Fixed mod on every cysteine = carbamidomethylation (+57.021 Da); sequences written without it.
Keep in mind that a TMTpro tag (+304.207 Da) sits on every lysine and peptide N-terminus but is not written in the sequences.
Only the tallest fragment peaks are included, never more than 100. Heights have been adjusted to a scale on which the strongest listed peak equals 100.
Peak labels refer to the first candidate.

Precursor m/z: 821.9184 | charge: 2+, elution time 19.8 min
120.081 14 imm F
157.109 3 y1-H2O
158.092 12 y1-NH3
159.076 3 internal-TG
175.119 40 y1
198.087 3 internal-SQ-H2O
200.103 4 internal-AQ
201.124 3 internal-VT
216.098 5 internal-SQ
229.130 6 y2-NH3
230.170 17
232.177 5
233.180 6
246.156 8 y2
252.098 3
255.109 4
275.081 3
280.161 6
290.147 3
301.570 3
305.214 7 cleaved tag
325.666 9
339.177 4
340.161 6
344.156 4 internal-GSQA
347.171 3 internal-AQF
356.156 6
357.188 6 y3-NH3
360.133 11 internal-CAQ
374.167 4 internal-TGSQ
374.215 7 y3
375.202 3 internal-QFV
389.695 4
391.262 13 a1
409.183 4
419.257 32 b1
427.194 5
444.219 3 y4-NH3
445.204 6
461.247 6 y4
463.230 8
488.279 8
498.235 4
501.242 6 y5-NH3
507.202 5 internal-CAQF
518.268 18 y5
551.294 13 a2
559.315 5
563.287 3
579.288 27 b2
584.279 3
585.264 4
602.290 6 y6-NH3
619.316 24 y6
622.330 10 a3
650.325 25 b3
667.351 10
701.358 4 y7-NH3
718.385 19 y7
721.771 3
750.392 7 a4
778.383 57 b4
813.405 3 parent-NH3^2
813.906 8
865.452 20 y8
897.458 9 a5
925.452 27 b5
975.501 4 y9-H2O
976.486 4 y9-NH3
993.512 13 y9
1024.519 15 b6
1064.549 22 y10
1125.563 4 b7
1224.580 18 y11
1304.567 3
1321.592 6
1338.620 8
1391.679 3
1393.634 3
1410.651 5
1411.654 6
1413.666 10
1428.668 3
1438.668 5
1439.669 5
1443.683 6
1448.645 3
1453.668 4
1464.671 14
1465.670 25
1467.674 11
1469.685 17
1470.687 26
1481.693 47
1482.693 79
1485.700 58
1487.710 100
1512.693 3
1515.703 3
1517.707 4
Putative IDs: {"NCAQFVTGSQAR": "99%"}
Modifications: only the fixed ones
Molecular formula: C62[13C]7H112N20[15N]2O22S
Calculated mass: 1641.8218 Da
Share of listed intensity explained: 48%
Bonds covered: 11 of 11
Organism: Rattus norvegicus
Order not fixed by the main ion series: none

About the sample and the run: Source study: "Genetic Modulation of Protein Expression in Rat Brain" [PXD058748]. The analysed material came from Rattus norvegicus. Conditions of this sample: material: whole brain. Enzymatic digestion was performed using trypsin. Fragmentation: HCD; instrument: Orbitrap Fusion.